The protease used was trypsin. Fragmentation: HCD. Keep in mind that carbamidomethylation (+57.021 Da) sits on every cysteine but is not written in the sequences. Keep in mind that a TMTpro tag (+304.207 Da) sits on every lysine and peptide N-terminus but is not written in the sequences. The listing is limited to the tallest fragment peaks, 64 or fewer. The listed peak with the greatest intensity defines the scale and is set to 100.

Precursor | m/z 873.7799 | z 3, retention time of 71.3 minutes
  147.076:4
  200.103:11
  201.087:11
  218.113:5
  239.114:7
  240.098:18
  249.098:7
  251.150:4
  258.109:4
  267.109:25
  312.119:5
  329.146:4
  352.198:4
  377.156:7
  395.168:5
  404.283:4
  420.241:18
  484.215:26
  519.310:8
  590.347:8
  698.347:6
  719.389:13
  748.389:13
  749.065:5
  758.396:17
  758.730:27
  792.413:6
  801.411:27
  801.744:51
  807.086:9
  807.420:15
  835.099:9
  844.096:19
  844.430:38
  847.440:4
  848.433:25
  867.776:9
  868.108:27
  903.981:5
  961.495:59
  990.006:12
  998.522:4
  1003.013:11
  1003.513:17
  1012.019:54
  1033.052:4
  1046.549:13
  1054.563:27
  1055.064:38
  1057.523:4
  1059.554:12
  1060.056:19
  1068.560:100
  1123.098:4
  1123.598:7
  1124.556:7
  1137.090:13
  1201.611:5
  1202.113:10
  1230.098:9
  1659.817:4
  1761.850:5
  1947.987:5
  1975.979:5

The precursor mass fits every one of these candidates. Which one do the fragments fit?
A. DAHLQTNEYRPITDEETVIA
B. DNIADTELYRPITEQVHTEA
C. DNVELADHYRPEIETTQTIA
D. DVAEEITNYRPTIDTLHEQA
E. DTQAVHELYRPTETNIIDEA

D, namely DVAEEITNYRPTIDTLHEQA. The b and y ion matches total 1 for A, 4 for B, 1 for C, 17 for D and 1 for E.

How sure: high
Assignments: 218.113 (y2), 484.215 (y4), 698.347 (y6), 1124.556 (y10), 420.241 (b1), 519.310 (b2), 590.347 (b3), 719.389 (b4), 848.433 (b5), 748.389 (b10^2+), 847.440 (b12^2+), 903.981 (b13^2+), 961.495 (b14^2+), 1012.019 (b15^2+), 1068.560 (b16^2+), 1137.090 (b17^2+), 1201.611 (b18^2+), 200.103 (y2-18), 201.087 (y2-17), 329.146 (y3-18), 1003.013 (b15-18^2+), 1003.513 (b15-17^2+), 1059.554 (b16-18^2+), 1060.056 (b16-17^2+), 867.776 (prec-18^3+), 868.108 (prec-17^3+), 239.114 (int. HE-28), 240.098 (int. EQ-18), 249.098 (int. HE-18), 251.150 (int. LH), 258.109 (int. EQ), 267.109 (int. HE), 352.198 (int. TLH), 377.156 (int. HEQ-18), 395.168 (int. HEQ), 1202.113 (b18^2+ iso1)